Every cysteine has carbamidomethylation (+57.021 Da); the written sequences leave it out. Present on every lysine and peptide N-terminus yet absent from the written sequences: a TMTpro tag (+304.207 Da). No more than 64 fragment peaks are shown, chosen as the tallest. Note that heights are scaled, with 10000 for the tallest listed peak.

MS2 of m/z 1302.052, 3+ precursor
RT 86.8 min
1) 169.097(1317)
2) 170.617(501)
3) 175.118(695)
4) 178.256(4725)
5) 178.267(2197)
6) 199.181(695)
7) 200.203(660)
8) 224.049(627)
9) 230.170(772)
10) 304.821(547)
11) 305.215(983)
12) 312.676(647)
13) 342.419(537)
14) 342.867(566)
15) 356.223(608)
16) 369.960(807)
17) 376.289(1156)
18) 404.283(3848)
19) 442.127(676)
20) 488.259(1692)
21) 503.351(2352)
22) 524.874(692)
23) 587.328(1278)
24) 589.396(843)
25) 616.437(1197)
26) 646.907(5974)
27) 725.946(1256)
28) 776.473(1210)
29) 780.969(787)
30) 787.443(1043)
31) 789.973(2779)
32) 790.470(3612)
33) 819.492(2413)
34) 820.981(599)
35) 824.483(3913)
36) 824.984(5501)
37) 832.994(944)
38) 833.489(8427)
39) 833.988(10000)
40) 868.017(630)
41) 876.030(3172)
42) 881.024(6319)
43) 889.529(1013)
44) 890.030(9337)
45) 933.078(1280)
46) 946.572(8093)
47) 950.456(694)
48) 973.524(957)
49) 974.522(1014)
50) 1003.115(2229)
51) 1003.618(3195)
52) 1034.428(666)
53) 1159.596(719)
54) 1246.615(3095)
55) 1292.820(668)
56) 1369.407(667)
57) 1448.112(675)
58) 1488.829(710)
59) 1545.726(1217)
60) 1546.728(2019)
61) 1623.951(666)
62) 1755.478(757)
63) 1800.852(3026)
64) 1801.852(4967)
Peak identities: 175.12 y1 +R, 488.26 y4 +AQN, 587.33 y5 +V, 787.44 y7 +TV, 973.52 y8 +W, 1159.60 y10 +GE, 1246.62 y11 +S, 1545.73 y14 +PSD, 1800.85 y17 +PAS, 404.28 b1 +V, 503.35 b2 +V, 616.44 b3 +I, 524.87 b4++ +K, 589.40 b5++ +E, 1292.82 b6 +D, 646.91 b6++, 725.95 b8++ +GT, 789.97 b9++ +Q, 833.49 b10++ +S, 890.03 b11++ +L, 946.57 b12++ +I, 1003.12 b13++ +I, 780.97 b9-H2O++, 824.48 b10-H2O++, 881.02 b11-H2O++, 376.29 a1, 169.10 internal PA, 790.47 internal IKED, 305.22 cleaved tag, 824.98 b10-H2O++ isotope, 833.99 b10++ isotope, 974.52 y8 isotope, 1003.62 b13++ isotope, 1546.73 y14 isotope, 1801.85 y17 isotope
First choice: VVIKEDGTQSLIIVPASPSDSGEWTVVAQNR
Conf.: 0.99
Calculated mass: 3903.1239 Da | Cleavages seen: 21 of 30 | Species: Mus musculus | Order not shown by the fragments: G7-T8, P15-S17, P18-D20, G22-E23, T25-V26, A28-N30

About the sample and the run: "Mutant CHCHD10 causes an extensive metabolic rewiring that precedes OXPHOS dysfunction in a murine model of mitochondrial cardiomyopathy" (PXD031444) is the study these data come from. The specimen is from Mus musculus. The sample: material: heart. The sample was digested using trypsin. Instrument: Orbitrap Fusion Lumos (fragmentation by HCD).